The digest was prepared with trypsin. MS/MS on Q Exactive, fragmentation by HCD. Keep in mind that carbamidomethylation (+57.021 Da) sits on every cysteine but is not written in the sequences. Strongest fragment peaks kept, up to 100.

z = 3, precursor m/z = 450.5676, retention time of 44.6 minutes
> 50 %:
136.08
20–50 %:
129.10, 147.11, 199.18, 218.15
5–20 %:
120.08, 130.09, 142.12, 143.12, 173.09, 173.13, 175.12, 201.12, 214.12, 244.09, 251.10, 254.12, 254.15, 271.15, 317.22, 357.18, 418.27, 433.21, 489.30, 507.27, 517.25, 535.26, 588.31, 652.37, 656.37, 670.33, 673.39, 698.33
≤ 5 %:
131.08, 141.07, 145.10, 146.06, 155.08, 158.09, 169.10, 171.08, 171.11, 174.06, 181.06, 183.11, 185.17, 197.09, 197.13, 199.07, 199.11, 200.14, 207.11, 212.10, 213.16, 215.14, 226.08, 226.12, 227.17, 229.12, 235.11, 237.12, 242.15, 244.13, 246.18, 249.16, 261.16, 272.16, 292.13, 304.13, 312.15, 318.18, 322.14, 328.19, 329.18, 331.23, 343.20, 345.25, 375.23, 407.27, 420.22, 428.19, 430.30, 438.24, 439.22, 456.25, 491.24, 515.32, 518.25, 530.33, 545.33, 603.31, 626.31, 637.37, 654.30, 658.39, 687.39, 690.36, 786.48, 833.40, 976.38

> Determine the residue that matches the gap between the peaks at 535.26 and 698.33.
A gap of 163.07 fits tyrosine (Y), residue mass 163.06.

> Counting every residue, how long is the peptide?
The peptide has 11 residues.

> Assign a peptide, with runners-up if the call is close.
{"NRYTYYASIAK": "99%"}

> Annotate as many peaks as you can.
147.11 -> y1; 218.15 -> y2; 331.23 -> y3; 418.27 -> y4; 489.30 -> y5; 652.37 -> y6; 271.15 -> b2; 535.26 -> b4; 698.33 -> b5; 129.10 -> y1-18; 130.09 -> y1-17; 200.14 -> y2-18; 201.12 -> y2-17; 318.18 -> y6-17^2; 254.12 -> b2-17; 517.25 -> b4-18; 507.27 -> a4; 670.33 -> a5; 254.15 -> int(ASI-18); 272.16 -> int(ASI); 304.13 -> int(YAS-18); 322.14 -> int(YAS); 343.20 -> int(ASIA); 136.08 -> imm(Y)

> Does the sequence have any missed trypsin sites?
Total missed: 1 (after R2).

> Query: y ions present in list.
y1, y2, y3, y4, y5 and y6.

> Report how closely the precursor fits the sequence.
Taking 450.5665 as the calculated m/z, the error equals +2.5 ppm.